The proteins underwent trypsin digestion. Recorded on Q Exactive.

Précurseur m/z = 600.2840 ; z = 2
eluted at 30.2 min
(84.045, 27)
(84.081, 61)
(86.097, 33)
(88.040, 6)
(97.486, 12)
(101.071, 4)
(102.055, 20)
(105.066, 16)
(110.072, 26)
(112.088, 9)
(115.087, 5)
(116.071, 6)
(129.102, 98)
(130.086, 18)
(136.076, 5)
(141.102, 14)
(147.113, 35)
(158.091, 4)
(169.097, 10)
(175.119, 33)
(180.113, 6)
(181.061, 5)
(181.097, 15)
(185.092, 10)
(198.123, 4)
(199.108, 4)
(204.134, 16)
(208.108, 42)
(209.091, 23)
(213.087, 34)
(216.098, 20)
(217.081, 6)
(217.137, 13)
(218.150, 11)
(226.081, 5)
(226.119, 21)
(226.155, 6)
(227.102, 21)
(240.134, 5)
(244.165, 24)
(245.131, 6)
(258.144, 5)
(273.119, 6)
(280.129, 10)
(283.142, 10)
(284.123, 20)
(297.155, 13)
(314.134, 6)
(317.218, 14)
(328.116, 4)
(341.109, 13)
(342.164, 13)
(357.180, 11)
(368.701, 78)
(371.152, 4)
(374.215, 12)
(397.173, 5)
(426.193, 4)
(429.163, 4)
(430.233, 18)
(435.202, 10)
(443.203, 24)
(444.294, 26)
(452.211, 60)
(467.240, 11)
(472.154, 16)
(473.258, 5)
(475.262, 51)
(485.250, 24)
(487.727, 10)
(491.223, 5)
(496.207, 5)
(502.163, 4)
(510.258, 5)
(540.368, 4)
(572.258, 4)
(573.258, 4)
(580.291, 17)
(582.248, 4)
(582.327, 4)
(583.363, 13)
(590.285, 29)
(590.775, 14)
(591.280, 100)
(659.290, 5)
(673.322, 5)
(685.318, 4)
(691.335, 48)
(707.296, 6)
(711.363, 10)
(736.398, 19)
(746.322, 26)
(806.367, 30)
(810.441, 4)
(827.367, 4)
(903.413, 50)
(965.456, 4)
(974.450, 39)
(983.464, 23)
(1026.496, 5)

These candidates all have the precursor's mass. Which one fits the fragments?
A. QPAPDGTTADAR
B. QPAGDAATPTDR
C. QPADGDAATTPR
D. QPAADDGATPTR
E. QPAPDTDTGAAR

Best fit: E
How many b and y ions match? 9 for A, 7 for B, 8 for C, 8 for D and 12 for E.

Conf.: 99%
Ion assignments: y(1)+ +R 175.119, y(4)+ +GAA 374.215, y(5)+ +T 475.262, y(6)+ +D 590.285, y(7)+ +T 691.335, y(8)+ +D 806.367, y(9)+ +P 903.413, y(9)++ 452.211, y(10)+ +A 974.450, y(10)++ 487.727, b(2)+ +QP 226.119, b(3)+ +A 297.155, y(1)-NH3+ 158.091, y(6)-NH3+ 573.258, y(7)-H2O+ 673.322, y(9)-H2O++ 443.203, b(2)-H2O+ 208.108, b(2)-NH3+ 209.091, b(3)-NH3+ 280.129, b(5)-H2O+ 491.223, b(7)-H2O+ 707.296, a(1)+ 101.071, a(2)+ 198.123, precursor-H2O++ 591.280, internal-APD 284.123, internal-PDT 314.134, internal-PDTD 429.163, immonium Q-NH3 84.045, immonium D 88.040, immonium R-NH3 112.088